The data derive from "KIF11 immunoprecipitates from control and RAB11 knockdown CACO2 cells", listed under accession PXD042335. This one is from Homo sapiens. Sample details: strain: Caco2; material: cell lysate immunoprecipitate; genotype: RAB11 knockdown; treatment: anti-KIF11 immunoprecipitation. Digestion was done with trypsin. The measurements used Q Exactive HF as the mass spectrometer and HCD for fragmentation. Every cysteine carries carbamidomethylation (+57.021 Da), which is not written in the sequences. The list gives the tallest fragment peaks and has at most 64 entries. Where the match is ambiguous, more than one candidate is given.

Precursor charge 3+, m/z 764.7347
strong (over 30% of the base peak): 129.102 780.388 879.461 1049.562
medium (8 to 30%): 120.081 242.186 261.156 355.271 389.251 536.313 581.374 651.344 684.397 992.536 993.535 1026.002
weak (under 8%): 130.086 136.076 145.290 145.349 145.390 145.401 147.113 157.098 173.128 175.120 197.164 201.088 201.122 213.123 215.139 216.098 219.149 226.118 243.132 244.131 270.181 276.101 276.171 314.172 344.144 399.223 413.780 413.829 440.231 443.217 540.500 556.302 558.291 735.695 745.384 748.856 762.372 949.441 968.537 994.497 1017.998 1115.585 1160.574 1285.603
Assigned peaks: Imm-F at 120.081 | y1-H2O at 129.102 | y1-NH3 at 130.086 | y1 at 147.113 | EA internal at 201.088 | LE-CO internal at 215.139 | b2 at 242.186 | LE internal at 243.132 | y2-NH3 at 244.131 | y2 at 261.156 | GLV internal at 270.181 | M[+15.9949]Q internal at 276.101 | FK internal at 276.171 | LEA internal at 314.172 | VED internal at 344.144 | b3 at 355.271 | y3 at 389.251 | GLVE internal at 399.223 | y7(2+) at 440.231 | y4 at 536.313 | b10(2+) at 558.291 | y5 at 651.344 | b6 at 684.397 | y6-H2O at 762.372 | y6 at 780.388 | y7 at 879.461 | b9 at 968.537 | y8 at 992.536 | y8 iso1 at 993.535 | y18(2+) at 1026.002 | y9 at 1049.562 | b10 at 1115.585
Candidate sequences:
#1 LKLEAELGNM[+15.9949]QGLVEDFKNK [almost certain]
Explained intensity: 77% | Protein: Keratin, type II cytoskeletal 8 (KRT8, P05787) | Species: Homo sapiens | Observed mass: 2291.182 Da